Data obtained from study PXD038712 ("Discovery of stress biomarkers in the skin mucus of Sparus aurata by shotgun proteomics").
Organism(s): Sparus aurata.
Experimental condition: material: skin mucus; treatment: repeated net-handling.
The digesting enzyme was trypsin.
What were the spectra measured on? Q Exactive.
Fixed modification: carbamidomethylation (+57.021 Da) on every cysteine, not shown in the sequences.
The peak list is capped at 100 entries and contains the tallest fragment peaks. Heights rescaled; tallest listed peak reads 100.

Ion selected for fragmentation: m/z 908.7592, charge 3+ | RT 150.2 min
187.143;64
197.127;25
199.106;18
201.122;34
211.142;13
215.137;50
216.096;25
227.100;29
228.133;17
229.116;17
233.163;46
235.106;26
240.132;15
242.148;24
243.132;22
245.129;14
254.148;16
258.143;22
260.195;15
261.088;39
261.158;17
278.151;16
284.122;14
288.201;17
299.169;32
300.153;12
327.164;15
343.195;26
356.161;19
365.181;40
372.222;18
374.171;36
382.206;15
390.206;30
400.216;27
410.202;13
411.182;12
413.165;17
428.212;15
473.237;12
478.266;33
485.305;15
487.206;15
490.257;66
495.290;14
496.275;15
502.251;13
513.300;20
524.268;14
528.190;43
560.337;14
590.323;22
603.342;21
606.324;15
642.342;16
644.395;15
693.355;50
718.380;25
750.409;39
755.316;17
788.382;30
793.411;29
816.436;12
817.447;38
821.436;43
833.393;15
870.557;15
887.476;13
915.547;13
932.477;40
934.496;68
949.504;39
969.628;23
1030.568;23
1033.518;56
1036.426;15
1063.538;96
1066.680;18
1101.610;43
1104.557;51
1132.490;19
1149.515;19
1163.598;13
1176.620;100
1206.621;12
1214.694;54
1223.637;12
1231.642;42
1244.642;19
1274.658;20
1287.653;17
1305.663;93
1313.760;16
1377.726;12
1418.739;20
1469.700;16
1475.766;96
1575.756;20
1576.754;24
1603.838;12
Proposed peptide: DSGLNWTDFLPEGEDVQAFISQQK
Conf.: 90%
Also possible: nothing close
Precursor mass error: -5.8 ppm; Cleavages seen: 7 of 23; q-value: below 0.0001; Organism: Sparus aurata
Assignments: 258.143 [y2-NH3], 473.237 [y4-NH3], 490.257 [y4], 603.342 [y5], 750.409 [y6], 788.382 [y14 2+], 932.477 [y8-NH3], 949.504 [y8], 1030.568 [y9-H2O], 1036.426 [b9], 1132.490 [b10-NH3], 1149.515 [b10], 1163.598 [y10], 1575.756 [y14], 1576.754 [y14 isotope]
Probable co-eluting peptide: TLQGLEIELQSQLSMK, charge 2, m/z 909.49; its peaks: 215.137 [b2], 278.151 [y2], 343.195 [b3], 365.181 [y3], 400.216 [b4], 478.266 [y4], 513.300 [b5], 606.324 [y5], 642.342 [b6], 693.355 [y6], 934.496 [y8], 1063.538 [y9], 1176.620 [y10], 1305.663 [y11], 1418.739 [y12], 1475.766 [y13]